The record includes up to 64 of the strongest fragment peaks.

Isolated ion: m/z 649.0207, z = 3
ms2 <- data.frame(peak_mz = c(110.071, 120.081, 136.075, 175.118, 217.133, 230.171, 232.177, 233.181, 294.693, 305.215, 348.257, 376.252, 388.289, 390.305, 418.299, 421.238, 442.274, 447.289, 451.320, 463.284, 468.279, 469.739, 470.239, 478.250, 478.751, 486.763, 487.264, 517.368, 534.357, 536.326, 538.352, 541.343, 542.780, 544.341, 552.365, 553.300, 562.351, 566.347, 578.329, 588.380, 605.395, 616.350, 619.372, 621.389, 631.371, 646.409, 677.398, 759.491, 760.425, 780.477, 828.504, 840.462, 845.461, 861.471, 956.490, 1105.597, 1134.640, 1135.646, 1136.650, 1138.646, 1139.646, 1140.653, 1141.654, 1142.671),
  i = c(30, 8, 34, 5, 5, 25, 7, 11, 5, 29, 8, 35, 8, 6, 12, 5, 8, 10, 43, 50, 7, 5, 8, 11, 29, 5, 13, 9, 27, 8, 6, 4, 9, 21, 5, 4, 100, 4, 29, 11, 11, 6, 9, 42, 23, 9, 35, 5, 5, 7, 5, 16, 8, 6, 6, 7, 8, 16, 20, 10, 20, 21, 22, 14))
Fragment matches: imm(H) 110.071, imm(F) 120.081, imm(Y) 136.075, y2(2+) 294.693, intact tag 305.215, a1 348.257, b1 376.252, b2 447.289, y1 451.320, y7(2+) 553.300, b3 578.329, y2 588.380, b4 677.398, y4 760.425, b5 840.462, y5 861.471, y7 1105.597
Sequences that fit:
1. [TMTpro]-AAMVYPFTGDHK[TMTpro]	almost certain
Monoisotopic mass: 1944.0424 Da | Precursor error: -1.1 ppm | Cleavages seen: 9 of 11 | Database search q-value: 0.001 | Source protein: ATP-citrate synthase (ACLY, P53396) | Precursor neutral mass: 1944.040 Da | Peptide ends: one end was not made by the enzyme

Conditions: The biological source of the sample is Homo sapiens. The study extends TMTpro isobaric tagging to a 35-plex set by adding deuterium-containing reporter variants, normalising non-deuterated and deuterated channels as separate sub-plexes joined by a bridge channel. The approach was applied to compare protein expression between human cell lines and to a cysteine chemoproteomics experiment for compounds binding Pin1 cysteine-113. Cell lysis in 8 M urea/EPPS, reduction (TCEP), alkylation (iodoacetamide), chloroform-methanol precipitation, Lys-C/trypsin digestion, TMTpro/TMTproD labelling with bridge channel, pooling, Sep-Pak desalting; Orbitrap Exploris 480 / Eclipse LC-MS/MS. Sample conditions: material: cells. Enzymatic digestion was performed using trypsin. Frag. method: HCD.